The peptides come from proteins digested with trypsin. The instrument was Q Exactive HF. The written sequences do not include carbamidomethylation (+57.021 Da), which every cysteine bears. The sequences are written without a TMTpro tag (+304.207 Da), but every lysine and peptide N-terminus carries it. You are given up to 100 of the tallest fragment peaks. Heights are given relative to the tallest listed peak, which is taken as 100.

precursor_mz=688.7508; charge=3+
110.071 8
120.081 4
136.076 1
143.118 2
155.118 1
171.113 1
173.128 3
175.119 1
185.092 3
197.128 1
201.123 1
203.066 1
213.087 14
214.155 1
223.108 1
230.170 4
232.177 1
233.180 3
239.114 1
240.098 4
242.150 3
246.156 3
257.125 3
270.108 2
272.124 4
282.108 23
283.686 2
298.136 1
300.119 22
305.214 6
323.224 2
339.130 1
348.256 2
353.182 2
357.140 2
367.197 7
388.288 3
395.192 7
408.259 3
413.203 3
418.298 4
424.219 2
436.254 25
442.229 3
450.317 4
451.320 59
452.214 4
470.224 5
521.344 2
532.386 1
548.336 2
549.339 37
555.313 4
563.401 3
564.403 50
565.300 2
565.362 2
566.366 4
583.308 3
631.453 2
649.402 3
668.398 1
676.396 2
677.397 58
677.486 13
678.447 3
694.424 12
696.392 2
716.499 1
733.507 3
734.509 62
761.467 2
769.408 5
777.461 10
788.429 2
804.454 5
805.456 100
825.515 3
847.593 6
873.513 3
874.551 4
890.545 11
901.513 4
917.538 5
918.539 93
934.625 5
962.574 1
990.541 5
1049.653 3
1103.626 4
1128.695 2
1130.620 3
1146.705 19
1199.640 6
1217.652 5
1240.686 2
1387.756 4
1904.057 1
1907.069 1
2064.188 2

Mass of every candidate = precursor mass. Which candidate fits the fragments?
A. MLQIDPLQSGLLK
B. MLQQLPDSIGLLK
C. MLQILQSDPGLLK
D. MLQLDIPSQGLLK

It is B, MLQQLPDSIGLLK.

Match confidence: almost certain
Fragment assignments: y1+ +K (451.320), y2+ +L (564.403), y3+ +L (677.486), y4+ +G (734.509), y5+ +I (847.593), y6+ +S (934.625), y7+ +D (1049.653), y8+ +P (1146.705), y10++ +QL (694.424), b1+ +M (436.254), b2+ +L (549.339), b3+ +Q (677.397), b4+ +Q (805.456), b5+ +L (918.539), b7+ +PD (1130.620), b8+ +S (1217.652), b10+ +IG (1387.756), y4-H2O+ (716.499), y8-H2O+ (1128.695), b4-NH3+ (788.429), b5-NH3+ (901.513), b8-H2O+ (1199.640), a1+ (408.259), a2+ (521.344), a3+ (649.402), a4+ (777.461), a5+ (890.545), internal IG-CO (143.118), internal IG (171.113), internal SI-CO (173.128), internal PD-CO (185.092), internal SI (201.123), internal DS (203.066), internal PD (213.087), internal LQ-CO (214.155), internal LQ (242.150), internal QQ (257.125), internal PDS-H2O (282.108), internal PDS (300.119), internal LPDS (413.203), internal PDSIG (470.224), internal PDSIGL (583.308), tag ion (305.214)